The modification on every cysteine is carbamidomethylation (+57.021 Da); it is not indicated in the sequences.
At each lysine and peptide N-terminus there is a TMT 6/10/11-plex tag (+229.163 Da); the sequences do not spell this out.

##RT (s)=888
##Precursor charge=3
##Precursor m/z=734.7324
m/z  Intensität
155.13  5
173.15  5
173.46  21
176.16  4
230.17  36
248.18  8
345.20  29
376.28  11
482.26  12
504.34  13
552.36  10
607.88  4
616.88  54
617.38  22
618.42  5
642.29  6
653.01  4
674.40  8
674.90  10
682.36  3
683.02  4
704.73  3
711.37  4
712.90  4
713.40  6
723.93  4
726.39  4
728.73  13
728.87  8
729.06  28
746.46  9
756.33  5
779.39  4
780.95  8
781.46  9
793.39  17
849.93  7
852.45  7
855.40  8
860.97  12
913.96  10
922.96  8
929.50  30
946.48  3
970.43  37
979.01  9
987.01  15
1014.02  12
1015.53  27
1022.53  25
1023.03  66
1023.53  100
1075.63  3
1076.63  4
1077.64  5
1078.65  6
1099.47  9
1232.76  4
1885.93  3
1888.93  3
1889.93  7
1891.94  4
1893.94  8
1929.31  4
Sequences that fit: {"DHCNVDEKEIQK": "confident"}
Precursor mass error: +1.6 ppm | Intensity explained: 49% | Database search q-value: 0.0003 | Species: Homo sapiens
Annotated peaks: 616.88 is y6(2+); 970.43 is b6; 230.17 is cleaved tag; 929.50 is y11(2+); 345.20 is b1; 729.06 is prec-NH3(3+); 793.39 is b9(2+); 728.73 is prec-H2O(3+); 504.34 is y2; 860.97 is y10(2+); 482.26 is b2; 376.28 is y1; 674.90 is y7(2+) isotope; 913.96 is b11(2+); 552.36 is y5(2+); 781.46 is y9(2+) isotope; 746.46 is y4; 1099.47 is b7; 674.40 is y7(2+); 855.40 is b5; 728.87 is b8(2+); 780.95 is y9(2+); 849.93 is b10(2+); 642.29 is b3; 756.33 is b4; 723.93 is y8(2+); 1232.76 is y6; 607.88 is y6-H2O(2+)

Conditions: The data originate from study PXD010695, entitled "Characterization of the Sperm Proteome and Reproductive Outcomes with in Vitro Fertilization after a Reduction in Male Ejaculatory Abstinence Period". Origin (species): Homo sapiens. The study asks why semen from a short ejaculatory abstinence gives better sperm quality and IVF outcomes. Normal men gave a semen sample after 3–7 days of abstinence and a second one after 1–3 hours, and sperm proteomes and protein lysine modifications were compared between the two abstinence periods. Sample details: material: sperm from semen; clinical group: normal. Cleaved with trypsin. The spectra come from Orbitrap Fusion, and fragmentation was by HCD.